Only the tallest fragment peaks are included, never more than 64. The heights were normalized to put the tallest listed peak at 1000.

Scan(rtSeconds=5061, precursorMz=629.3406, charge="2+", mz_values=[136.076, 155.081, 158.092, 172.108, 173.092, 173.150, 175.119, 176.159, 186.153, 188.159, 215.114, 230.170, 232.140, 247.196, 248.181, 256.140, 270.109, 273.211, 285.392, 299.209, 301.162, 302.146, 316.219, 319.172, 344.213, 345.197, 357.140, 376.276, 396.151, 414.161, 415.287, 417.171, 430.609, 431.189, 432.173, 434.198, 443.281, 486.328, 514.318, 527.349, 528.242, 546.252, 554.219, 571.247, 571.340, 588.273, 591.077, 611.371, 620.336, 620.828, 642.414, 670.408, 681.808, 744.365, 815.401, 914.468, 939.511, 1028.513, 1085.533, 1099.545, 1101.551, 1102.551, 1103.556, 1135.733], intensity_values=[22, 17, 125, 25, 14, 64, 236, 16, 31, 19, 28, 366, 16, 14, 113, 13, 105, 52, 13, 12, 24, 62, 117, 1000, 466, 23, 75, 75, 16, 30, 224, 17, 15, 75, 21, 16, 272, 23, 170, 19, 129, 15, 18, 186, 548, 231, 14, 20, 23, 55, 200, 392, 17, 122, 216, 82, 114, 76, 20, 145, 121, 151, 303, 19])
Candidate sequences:
1. [TMT6plex]-NVAGVPGDSGR, probability 99%
Mods: a TMT 6/10/11-plex tag on the N-terminus
Chemical formula: C49[13C]4H89N16[15N]O18
Calculated mass: 1256.6676 Da
Mass error: -0.8 ppm
Cleavages seen: 9 of 10
Peak labels:
y1 175.119
y2 232.140
y3 319.172
y4 434.198
y6 588.273
y8 744.365
y9 815.401
y10 914.468
b1 344.213
b2 443.281
b3 514.318
b4 571.340
b5 670.408
b8 939.511
y1-17 158.092
y2-17 215.114
y3-18 301.162
y3-17 302.146
y4-17 417.171
y6-17 571.247
a1 316.219
a2 415.287
a3 486.328
a5 642.414
parent-18(2+) 620.336
parent-17(2+) 620.828
int. PG 155.081
int. PGD 270.109
int. PGDS 357.140
int. PGDSG 414.161
cleaved tag 230.170

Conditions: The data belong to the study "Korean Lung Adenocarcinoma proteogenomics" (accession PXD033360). The sample originates from Homo sapiens. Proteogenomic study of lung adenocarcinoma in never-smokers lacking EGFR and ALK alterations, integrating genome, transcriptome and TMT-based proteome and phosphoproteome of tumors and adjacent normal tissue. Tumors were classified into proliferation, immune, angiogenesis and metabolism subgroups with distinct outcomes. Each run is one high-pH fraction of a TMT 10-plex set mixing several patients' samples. Experimental condition: material: lung tissue; clinical group: never-smoker lung adenocarcinoma without EGFR or ALK alteration; extract: tryptic peptides, high-pH reversed-phase fraction, global proteome; fraction: 6. Digestion: trypsin. Spectra were recorded on Q Exactive using HCD fragmentation.